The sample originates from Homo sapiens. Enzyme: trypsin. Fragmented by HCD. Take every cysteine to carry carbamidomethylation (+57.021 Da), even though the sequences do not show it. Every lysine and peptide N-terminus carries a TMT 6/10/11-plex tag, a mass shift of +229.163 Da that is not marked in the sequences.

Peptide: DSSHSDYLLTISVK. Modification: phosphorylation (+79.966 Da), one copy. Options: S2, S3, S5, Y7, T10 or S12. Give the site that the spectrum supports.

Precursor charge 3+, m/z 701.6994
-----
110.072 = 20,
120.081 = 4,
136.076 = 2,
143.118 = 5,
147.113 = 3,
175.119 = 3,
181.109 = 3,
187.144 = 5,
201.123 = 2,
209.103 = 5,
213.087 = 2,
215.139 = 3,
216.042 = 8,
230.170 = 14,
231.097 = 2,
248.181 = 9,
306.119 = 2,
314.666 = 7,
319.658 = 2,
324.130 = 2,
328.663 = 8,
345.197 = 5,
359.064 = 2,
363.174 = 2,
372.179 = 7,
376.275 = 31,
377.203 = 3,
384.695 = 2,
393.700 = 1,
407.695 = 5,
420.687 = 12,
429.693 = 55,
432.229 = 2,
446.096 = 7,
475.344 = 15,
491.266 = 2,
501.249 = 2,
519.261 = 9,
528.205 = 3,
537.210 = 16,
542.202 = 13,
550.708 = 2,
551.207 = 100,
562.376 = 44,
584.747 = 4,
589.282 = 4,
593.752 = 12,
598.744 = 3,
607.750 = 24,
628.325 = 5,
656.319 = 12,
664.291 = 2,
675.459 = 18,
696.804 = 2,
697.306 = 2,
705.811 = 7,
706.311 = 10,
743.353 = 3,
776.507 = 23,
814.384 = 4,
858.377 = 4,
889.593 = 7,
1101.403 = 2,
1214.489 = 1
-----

So it is Y7: DSSHSDY(ph)LLTISVK. Localization to Y7 is in line with b5++ at 372.179, b6++ at 429.693 and b6+ at 858.377; localization to S5 is not. The modification must be on Y7, not on T10, to fit b7++ at 551.207, b8++ at 607.750 and y5+ at 776.507. A fit to b6++ at 429.693, b3+ at 519.261 and b4+ at 656.319 is obtained with Y7 and not with S3.

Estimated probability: 0.99
Assigned peaks: 110.072 imm. H; 136.076 imm. Y; 187.144 internal-LT-CO; 201.123 internal-IS; 215.139 internal-LT; 216.042 imm. Y(ph); 230.170 tag ion; 319.658 b4-H2O++; 328.663 b4++; 345.197 b1+; 359.064 internal-DY(ph); 363.174 b5-H2O++; 372.179 b5++; 376.275 y1+; 420.687 b6-H2O++; 429.693 b6++; 432.229 b2+; 446.096 internal-SDY(ph); 475.344 y2+; 491.266 a3+; 501.249 b3-H2O+; 519.261 b3+; 542.202 b7-H2O++; 551.207 b7++; 562.376 y3+; 598.744 b8-H2O++; 607.750 b8++; 628.325 a4+; 656.319 b4+; 664.291 b9++; 675.459 y4+; 705.811 b10-H2O++; 706.311 b10-H2O++ isotope; 743.353 b5+; 776.507 y5+; 858.377 b6+; 889.593 y6+; 1101.403 b7+; 1214.489 b8+